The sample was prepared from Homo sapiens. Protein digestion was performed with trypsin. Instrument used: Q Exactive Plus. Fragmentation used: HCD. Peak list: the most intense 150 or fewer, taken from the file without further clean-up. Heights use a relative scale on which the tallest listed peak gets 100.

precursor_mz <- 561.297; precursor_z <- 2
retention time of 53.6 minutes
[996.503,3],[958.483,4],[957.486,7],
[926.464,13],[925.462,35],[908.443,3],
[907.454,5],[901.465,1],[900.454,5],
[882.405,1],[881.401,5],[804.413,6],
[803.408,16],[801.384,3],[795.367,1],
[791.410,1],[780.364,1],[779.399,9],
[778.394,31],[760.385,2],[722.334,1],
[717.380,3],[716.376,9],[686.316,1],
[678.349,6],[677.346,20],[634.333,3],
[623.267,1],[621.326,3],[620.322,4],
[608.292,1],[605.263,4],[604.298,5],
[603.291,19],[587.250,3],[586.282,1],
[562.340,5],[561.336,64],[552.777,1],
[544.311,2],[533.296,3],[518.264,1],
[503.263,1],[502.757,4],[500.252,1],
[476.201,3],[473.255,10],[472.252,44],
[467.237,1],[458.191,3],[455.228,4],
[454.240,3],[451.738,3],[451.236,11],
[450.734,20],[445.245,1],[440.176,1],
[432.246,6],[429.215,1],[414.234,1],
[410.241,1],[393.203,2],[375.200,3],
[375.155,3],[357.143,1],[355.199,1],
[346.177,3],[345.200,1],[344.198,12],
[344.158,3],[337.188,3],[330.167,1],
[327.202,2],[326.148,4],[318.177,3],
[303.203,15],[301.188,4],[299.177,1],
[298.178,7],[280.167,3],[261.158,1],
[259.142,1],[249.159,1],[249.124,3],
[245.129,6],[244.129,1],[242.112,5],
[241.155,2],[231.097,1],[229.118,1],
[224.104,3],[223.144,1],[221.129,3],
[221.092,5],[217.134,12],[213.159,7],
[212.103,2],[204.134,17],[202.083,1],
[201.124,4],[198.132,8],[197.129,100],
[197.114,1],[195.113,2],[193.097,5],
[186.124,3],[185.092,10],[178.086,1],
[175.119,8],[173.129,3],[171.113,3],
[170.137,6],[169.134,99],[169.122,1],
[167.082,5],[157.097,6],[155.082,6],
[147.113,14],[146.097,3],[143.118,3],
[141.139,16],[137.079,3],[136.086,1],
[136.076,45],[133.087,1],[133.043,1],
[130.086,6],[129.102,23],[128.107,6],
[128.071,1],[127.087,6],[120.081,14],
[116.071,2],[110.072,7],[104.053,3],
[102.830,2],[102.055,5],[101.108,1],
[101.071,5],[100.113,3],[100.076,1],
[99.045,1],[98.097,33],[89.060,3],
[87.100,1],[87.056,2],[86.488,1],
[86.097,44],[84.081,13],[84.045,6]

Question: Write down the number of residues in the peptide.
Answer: Residue count: 11.

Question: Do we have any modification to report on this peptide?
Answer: Yes: an acetaldehyde adduct on the N-terminus.

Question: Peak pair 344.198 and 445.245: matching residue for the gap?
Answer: The gap is 101.047, which matches threonine (T), residue mass 101.048.

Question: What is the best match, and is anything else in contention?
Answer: [Delta:H(2)C(2)]-VAFTGSTEVGK
ID confidence: fairly confident

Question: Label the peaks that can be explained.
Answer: 147.113 y1, 204.134 y2, 303.203 y3, 432.246 y4, 533.296 y5, 620.322 y6, 677.346 y7, 778.394 y8, 925.462 y9, 996.503 y10, 197.129 b2, 344.198 b3, 445.245 b4, 129.102 y1-H2O, 130.086 y1-NH3, 186.124 y2-H2O, 414.234 y4-H2O, 760.385 y8-H2O, 907.454 y9-H2O, 908.443 y9-NH3, 801.384 b8-H2O, 900.454 b9-H2O, 98.097 a1, 169.134 a2, 552.777 p-NH3^2+, 157.097 internal-VG, 201.124 internal-EV-CO, 221.129 internal-FT-CO, 229.118 internal-EV, 231.097 internal-TE, 249.124 internal-FT, 330.167 internal-TEV, 84.045 Imm-E-H2O, 84.081 Imm-K-NH3, 101.108 Imm-K, 102.055 Imm-E, 120.081 Imm-F, 170.137 a2 M+1, 198.132 b2 M+1, 345.200 b3 M+1, 621.326 y6 M+1, 678.349 y7 M+1, 779.399 y8 M+1, 901.465 b9-H2O M+1, 926.464 y9 M+1

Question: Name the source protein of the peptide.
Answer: Aldehyde dehydrogenase 1A1 (ALDH1A1, P00352), residues 242 to 252.